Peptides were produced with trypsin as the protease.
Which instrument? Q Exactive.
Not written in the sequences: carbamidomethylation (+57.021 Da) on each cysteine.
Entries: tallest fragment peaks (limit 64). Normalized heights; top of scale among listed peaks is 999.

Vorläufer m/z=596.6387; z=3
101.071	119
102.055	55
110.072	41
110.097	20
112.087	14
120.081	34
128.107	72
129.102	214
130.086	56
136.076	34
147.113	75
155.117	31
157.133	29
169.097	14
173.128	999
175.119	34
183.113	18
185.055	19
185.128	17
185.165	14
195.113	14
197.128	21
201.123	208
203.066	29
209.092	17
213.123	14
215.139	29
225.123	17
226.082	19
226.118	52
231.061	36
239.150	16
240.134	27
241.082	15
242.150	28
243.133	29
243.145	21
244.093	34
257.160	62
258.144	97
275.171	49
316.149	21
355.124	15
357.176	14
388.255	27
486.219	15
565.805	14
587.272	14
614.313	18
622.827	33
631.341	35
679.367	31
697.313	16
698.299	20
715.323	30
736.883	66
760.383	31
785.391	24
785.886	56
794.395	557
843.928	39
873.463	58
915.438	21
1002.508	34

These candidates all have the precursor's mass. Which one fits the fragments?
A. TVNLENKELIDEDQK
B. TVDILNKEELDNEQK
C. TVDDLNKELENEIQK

Answer: C
Match counts for b and y ions: 5 for A, 7 for B and 16 for C.

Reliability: 99%
Labelled peaks: 101.071 is imm Q | 102.055 is imm E | 129.102 is y1-H2O | 130.086 is y1-NH3 | 147.113 is y1 | 173.128 is a2 | 183.113 is b2-H2O | 201.123 is b2 | 203.066 is internal-DD-CO | 215.139 is internal-EL-CO | 225.123 is internal-EL-H2O | 226.082 is internal-EN-H2O | 231.061 is internal-DD | 242.150 is internal-IQ | 243.133 is internal-EL | 243.145 is internal-NK | 244.093 is internal-EN | 257.160 is y2-H2O | 258.144 is y2-NH3 | 275.171 is y2 | 316.149 is b3 | 357.176 is internal-LEN | 388.255 is y3 | 486.219 is internal-ELEN | 565.805 is y9(2+) | 614.313 is y5-NH3 | 622.827 is y10(2+) | 631.341 is y5 | 679.367 is y11(2+) | 736.883 is y12(2+) | 760.383 is y6 | 785.391 is y13-H2O(2+) | 785.886 is y13-NH3(2+) | 794.395 is y13(2+) | 843.928 is y14(2+) | 873.463 is y7 | 915.438 is b8 | 1002.508 is y8